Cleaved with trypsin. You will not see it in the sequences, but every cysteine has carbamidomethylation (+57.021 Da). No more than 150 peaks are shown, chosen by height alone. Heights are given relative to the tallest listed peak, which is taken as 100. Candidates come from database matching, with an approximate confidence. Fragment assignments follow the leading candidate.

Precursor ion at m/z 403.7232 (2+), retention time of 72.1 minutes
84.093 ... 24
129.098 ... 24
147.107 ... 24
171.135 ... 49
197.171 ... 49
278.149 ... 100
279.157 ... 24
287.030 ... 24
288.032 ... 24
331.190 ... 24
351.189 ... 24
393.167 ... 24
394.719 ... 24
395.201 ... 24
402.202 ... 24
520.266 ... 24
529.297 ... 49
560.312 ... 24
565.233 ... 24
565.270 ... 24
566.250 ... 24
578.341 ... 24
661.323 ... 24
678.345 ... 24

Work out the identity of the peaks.
| m/z | ion |
|---|---|
| 129.098 | y1-H2O |
| 147.107 | y1 |
| 278.149 | y2 |
| 279.157 | y2 iso1 |
| 393.167 | y3 |
| 394.719 | parent-H2O++ |
| 395.201 | parent-NH3++ |
| 529.297 | b5 |
| 565.270 | y5 |
| 661.323 | y6-NH3 |
| 678.345 | y6 |

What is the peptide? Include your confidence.
#1 KITADMK [99%]

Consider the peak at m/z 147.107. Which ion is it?
What appears at m/z 147.107 is y1, namely the last residue (K), charge 1+.

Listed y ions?
y1, y2, y3, y5 and y6.

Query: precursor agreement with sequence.
The mass error is -6.1 ppm, as the calculated m/z is 403.7257.

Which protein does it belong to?
Cytochrome-c oxidase, cbb3-type subunit II (ccoO, A0A496JFL0, Helicobacter pylori), residues 188 to 194 (other genes whose proteins hold it: 9).